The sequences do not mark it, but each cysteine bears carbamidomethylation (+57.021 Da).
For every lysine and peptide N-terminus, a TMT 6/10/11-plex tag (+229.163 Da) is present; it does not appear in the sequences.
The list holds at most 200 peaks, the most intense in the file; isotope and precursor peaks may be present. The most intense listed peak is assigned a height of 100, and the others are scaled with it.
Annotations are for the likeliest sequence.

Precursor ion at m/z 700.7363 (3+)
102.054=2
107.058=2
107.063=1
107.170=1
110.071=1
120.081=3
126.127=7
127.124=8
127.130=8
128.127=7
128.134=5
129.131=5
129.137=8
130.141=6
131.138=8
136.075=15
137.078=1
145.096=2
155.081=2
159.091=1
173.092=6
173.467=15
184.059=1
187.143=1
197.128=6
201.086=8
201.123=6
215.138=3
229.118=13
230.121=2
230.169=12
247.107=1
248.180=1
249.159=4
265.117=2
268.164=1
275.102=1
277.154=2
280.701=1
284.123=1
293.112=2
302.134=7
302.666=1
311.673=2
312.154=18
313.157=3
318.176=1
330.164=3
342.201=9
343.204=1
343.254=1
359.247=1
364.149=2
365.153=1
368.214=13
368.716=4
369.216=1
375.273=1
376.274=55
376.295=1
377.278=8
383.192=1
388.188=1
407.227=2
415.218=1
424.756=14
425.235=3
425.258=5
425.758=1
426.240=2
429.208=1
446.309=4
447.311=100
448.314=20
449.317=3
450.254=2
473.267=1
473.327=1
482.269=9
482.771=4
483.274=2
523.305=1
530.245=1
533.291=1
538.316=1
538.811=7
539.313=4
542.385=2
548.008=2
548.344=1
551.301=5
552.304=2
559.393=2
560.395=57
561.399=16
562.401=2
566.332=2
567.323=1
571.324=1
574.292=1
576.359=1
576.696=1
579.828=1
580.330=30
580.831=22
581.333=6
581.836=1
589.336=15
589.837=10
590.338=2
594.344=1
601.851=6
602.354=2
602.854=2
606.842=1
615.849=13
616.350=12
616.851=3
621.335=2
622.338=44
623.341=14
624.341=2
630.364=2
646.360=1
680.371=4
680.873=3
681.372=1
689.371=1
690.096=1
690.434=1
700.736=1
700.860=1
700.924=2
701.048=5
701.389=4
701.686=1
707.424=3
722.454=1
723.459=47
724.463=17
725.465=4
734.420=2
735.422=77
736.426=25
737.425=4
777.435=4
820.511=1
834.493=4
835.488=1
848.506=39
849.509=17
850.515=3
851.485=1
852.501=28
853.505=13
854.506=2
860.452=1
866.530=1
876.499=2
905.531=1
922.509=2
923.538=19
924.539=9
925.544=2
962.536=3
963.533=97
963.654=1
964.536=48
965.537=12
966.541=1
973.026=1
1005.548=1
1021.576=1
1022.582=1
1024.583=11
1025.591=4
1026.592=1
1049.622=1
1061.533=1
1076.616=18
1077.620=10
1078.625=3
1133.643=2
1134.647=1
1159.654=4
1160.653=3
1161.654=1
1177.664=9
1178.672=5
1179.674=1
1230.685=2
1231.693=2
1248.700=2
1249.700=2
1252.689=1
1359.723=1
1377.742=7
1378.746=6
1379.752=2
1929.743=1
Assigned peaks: y1 +K 376.274, y2 +A 447.311, y3 +L 560.395, y3(2+) 280.701, y4 +Y 723.459, y5 +E 852.501, y6 +A 923.538, y7 +T 1024.583, y9 +DL 1252.689, b2 +GY 450.254, b3 +T 551.301, b4 +A 622.338, b5 +L 735.422, b6 +L 848.506, b7 +D 963.533, b8 +L 1076.616, b9 +T 1177.664, b10 +A 1248.700, b11 +E 1377.742, y1-NH3 359.247, y3-H2O 542.385, y5-H2O 834.493, y6-H2O 905.531, b3-H2O 533.291, b9-H2O 1159.654, b10-H2O 1230.685, b11-H2O 1359.723, a3 523.305, a4 594.344, a5 707.424, a6 820.511, prec(3+) 700.736, internal TA-CO 145.096, internal TA-H2O 155.081, internal TA 173.092, internal LT-CO 187.143, internal LT-H2O 197.128, internal AE 201.086, internal LD-CO 201.123, internal LT 215.138, internal LD 229.118, internal YT-H2O 247.107, internal YL-CO 249.159, internal YT 265.117, internal EY-H2O 275.102, internal YL 277.154, internal TAE-H2O 284.123, internal EY 293.112, internal TAE 302.134, internal DLT-H2O 312.154, internal DLT 330.164, internal LLD 342.201, internal AEY 364.149, internal LTAE 415.218, E immonium 102.054, Y immonium 136.075, tag ion 230.169, tag reporter 126.127, tag reporter 127.124, tag reporter 127.130, tag reporter 128.127, tag reporter 128.134, tag reporter 129.131, tag reporter 129.137, tag reporter 130.141, tag reporter 131.138, Y immonium+i 137.078, internal LD+i 230.121, internal DLT-H2O+i 313.157, internal LLD+i 343.204, internal AEY+i 365.153, y1+i 377.278, y2+i 448.314, y2+2i 449.317, b3+i 552.304, y3+i 561.399, y3+2i 562.401, b4+i 623.341, b4+2i 624.341, y4+i 724.463, y4+2i 725.465, b5+i 736.426, b5+2i 737.425, b6+i 849.509, b6+2i 850.515, y5+i 853.505, y5+2i 854.506, y6+i 924.539, y6+2i 925.544, b7+i 964.536, b7+2i 965.537, b7+3i 966.541, y7+i 1025.591, y7+2i 1026.592, b8+i 1077.620, b8+2i 1078.625, b9-H2O+i 1160.653, b9-H2O+2i 1161.654, b9+i 1178.672, b9+2i 1179.674, b10-H2O+i 1231.693, b10+i 1249.700, b11+i 1378.746, b11+2i 1379.752
Matches:
1) GYTALLDLTAEYLAK (prob. 0.99)
Error: -2.3 ppm; Share of listed intensity explained: 78%; Source protein: Conserved oligomeric Golgi complex subunit 4 (CTHT_0056620, G0SCB4); Location: 704-718; Organism: Chaetomium thermophilum

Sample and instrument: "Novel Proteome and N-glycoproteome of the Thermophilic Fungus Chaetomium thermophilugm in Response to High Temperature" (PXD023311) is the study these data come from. This one is from Thermochaetoides thermophila. Sample details: strain: CGMCC 3.17990; material: mycelium; medium: CCM medium; time: 3 days growth; temperature: 30, 50 and 55 °C mixed in one TMT set; fraction: 16. The protease used was trypsin. Spectra were acquired by HCD fragmentation; the instrument was Q Exactive Plus.